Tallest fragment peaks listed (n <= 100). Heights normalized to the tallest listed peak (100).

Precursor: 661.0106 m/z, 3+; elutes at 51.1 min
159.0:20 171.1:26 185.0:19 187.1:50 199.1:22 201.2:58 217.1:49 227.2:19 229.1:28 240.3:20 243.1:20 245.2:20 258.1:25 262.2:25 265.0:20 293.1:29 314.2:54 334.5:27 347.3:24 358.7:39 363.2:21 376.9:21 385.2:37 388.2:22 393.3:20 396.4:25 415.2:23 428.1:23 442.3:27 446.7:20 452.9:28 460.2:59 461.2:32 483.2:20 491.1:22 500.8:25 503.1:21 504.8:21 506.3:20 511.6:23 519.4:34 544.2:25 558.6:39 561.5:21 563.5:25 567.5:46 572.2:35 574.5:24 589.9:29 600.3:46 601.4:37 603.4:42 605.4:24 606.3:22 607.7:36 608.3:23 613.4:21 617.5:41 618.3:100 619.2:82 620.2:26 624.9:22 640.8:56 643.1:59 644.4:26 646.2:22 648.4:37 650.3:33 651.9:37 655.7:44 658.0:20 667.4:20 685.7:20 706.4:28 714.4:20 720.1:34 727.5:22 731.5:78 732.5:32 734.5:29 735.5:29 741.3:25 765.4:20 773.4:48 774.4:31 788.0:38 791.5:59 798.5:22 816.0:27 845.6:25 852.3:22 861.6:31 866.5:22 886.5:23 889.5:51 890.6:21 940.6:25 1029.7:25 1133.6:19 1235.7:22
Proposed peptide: EYLIEVTPFSALGTPTDK
How sure: 0.99
Chemical formula: C91H141N19O30
Theoretical neutral mass: 1980.0092 Da
Mass error: +0.4 ppm
Explained intensity: 19%
Bond coverage: 9 of 17
Residues the ladder does not order: E1-Y2, L3-E5, V6-T7, P8-F9, S10-A11, G13-T14, D17-K18
Marked peaks:
mz,ion
262.2,y2
363.2,y3
460.2,y4
618.3,y6
731.5,y7
889.5,y9
1133.6,y11
567.5,y11^2+
667.4,y13^2+
293.1,b2
648.4,b5
245.2,y2-NH3
714.4,y7-NH3
388.2,b3-H2O
732.5,y7 M+1
890.6,y9 M+1

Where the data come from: Sample details: organism: Ruminiclostridium cellulolyticum + Desulfovibrio vulgaris + Methanospirillum hungatei + Methanosaeta concilii; strain: H10 + Hildenborough + JF-1 + GP6; material: cells (quad-culture cell pellet); medium: modified VM medium with 10 g/L cellulose. The digestion used trypsin. Instrument = LTQ Orbitrap Elite; fragmentation = HCD. Fragments were measured at unit resolution, so match them within 0.5 m/z.